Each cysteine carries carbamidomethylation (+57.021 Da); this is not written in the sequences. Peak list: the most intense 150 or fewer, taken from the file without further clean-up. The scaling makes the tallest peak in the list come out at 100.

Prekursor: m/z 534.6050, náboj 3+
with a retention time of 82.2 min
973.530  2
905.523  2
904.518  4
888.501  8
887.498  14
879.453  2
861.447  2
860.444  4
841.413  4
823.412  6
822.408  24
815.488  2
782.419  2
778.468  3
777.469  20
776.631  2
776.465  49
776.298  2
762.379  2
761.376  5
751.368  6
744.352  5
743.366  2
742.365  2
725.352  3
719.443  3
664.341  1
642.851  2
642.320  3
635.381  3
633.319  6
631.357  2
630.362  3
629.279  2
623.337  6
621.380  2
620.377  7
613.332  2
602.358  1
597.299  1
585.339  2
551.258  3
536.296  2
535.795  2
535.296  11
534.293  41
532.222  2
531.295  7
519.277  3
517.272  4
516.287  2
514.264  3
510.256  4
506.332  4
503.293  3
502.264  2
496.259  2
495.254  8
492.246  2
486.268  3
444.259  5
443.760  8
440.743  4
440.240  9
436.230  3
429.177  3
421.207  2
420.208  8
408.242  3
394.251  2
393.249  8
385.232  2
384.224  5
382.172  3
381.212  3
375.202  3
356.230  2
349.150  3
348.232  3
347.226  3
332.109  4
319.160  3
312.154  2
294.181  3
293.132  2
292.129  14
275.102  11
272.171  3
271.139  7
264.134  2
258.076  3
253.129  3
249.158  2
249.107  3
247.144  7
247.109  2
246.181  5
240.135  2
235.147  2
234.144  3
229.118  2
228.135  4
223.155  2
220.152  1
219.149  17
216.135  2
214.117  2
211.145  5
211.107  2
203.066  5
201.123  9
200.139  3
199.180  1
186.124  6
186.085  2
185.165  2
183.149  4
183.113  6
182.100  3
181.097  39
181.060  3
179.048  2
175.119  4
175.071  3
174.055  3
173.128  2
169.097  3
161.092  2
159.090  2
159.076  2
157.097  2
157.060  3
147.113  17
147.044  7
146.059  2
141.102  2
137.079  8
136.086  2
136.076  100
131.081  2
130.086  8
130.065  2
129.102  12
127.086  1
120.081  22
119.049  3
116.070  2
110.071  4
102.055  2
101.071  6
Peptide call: SDEVTPLVQNVTGDK [fairly high]
Modifications: none
Chemical formula: C67H112N18O27
Calculated monoisotopic mass: 1600.7944 Da
Precursor error: -0.8 ppm
Intensity explained: 12%
Cleavages seen: 11 of 14
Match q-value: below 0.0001
Marked peaks: {"147.113": "y1", "129.102": "y1-H2O", "130.086": "y1-NH3", "420.208": "y4", "101.071": "immonium Q", "633.319": "y6", "761.376": "y7", "744.352": "y7-NH3", "203.066": "b2", "860.444": "y8", "332.109": "b3", "319.160": "y3", "519.277": "y5", "175.071": "a2", "861.447": "y8 isotope", "532.222": "b5", "102.055": "immonium E", "742.365": "b7", "973.530": "y9", "629.279": "b6", "762.379": "y7 isotope"}
Probably co-isolated: FVASIDFNR [z=2] - y1 175.119, b2 247.144, y3 436.230, y4 551.258, y5 664.341, y6 751.368, y7 822.408

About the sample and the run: Protease used: trypsin. The data were collected using HCD fragmentation.